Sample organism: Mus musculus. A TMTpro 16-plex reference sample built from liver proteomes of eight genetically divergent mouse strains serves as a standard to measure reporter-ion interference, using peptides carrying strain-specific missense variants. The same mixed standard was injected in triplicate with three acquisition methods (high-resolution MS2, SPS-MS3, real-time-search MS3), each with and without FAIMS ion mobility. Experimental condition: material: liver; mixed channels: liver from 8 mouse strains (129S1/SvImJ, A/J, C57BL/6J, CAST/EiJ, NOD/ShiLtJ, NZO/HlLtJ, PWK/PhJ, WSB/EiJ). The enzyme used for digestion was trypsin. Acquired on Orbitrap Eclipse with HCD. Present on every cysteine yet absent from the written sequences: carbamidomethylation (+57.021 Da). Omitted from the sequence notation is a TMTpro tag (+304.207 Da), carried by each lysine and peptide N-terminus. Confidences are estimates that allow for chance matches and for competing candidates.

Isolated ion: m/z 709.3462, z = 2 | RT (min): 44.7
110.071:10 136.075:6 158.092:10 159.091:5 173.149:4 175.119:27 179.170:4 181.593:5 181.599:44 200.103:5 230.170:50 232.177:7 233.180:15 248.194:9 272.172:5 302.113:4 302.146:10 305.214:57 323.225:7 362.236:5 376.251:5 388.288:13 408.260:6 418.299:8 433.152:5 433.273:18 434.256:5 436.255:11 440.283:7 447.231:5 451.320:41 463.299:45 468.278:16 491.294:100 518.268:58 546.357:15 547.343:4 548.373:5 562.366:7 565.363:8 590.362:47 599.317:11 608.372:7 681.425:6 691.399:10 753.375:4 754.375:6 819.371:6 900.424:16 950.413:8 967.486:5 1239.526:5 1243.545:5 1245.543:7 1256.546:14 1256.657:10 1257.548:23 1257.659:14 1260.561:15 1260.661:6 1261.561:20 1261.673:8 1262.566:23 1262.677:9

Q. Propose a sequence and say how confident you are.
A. YMWDAQSGR
Conf.: 99%
Also possible: -

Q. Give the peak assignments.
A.
mz,ion
136.075,Y immonium
158.092,y1-NH3
159.091,W immonium
175.119,y1
302.146,y3-NH3
305.214,tag ion
440.283,a1
447.231,y4
468.278,b1
518.268,y5
599.317,b2
819.371,y7
900.424,b4
950.413,y8

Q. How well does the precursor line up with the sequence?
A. The error is -0.2 ppm, given a calculated m/z of 709.3463.

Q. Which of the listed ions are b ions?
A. b1, b2 and b4.